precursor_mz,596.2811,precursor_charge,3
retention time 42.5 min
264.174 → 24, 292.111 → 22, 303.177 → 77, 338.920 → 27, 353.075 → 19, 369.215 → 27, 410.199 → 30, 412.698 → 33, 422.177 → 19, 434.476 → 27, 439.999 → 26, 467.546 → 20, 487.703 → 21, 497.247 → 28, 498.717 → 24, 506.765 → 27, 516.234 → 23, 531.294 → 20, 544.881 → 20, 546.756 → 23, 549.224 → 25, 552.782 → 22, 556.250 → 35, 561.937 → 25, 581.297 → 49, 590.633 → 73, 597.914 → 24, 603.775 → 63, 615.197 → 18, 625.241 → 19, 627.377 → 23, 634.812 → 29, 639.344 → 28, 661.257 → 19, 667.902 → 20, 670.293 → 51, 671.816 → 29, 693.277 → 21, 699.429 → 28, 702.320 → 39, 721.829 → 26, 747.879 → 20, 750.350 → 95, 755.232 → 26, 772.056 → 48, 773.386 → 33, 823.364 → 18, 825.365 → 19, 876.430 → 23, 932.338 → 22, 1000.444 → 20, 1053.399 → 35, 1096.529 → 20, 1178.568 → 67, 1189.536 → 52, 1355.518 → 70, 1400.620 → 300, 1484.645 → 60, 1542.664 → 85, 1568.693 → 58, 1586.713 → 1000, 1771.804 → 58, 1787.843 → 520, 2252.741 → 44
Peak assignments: no ion series assigned
Leading candidate: none found

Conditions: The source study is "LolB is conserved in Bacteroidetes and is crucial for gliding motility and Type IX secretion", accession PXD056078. Species: Flavobacterium johnsoniae. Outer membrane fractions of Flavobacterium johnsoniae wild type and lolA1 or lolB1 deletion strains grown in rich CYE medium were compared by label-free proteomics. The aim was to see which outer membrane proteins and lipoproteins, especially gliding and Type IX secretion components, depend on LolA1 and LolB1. Digestion of the proteins employed trypsin. MS instrument: timsTOF Pro.